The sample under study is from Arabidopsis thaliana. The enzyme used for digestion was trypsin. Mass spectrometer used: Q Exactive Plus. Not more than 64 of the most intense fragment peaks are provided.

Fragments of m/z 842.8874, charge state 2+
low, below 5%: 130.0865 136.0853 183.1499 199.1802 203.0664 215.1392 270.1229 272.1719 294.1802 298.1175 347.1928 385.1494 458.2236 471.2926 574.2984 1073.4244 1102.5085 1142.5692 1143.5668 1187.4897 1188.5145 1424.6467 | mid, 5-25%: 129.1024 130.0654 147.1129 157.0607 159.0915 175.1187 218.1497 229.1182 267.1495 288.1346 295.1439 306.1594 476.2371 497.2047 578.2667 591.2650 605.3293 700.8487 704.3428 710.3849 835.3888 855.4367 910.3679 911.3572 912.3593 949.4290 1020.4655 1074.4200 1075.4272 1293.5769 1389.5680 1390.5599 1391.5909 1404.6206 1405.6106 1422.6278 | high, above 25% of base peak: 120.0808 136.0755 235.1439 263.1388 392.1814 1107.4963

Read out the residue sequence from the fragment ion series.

A neutral mass of 1683.760 Da follows from the precursor at m/z 842.8874 with charge 2+.

Reading from the C-terminal end, the y series starts at water plus a proton (19.018):
y1 147.1129: +128.0951 = K
y2 218.1497: +71.0368 = A
y3 347.1928: +129.0431 = E
y4 476.2371: +129.0443 = E
y5 591.2650: +115.0279 = D
y6 704.3428: +113.0778 = L/I
y7 835.3888: +131.0460 = M
y8 949.4290: +114.0402 = N
y9 1020.4655: +71.0365 = A
y10 1107.4963: +87.0308 = S
y11 1293.5769: +186.0806 = W
y12 1422.6278: +129.0509 = E
Last y ion to MH+: 262.14 = perhaps V + Y (order unknown)

b series, read from the N-terminus, beginning at a proton (1.007):
b2 263.1388: +262.1315 = perhaps V + Y (order unknown)
b3 392.1814: +129.0426 = E
b4 578.2667: +186.0853 = W

That gives <gap 262.1315>EWSANMLDEEAK; these steps do not settle the rest. L = Leu or Ile.

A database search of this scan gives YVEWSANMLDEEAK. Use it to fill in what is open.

- YV: calculated 262.132, observed 262.1315
The whole peptide comes to 1683.745 Da, against 1683.760 measured.

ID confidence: strong, 90%
Fragment ions:
129.1024,y1-18
130.0865,y1-17
136.0755,Imm-Y
147.1129,y1
159.0915,Imm-W
218.1497,y2
229.1182,VE internal
235.1439,a2
263.1388,b2
347.1928,y3
392.1814,b3
458.2236,y4-18
476.2371,y4
578.2667,b4
591.2650,y5
704.3428,y6
835.3888,y7
949.4290,y8
1020.4655,y9
1107.4963,y10
1293.5769,y11
1404.6206,y12-18
1422.6278,y12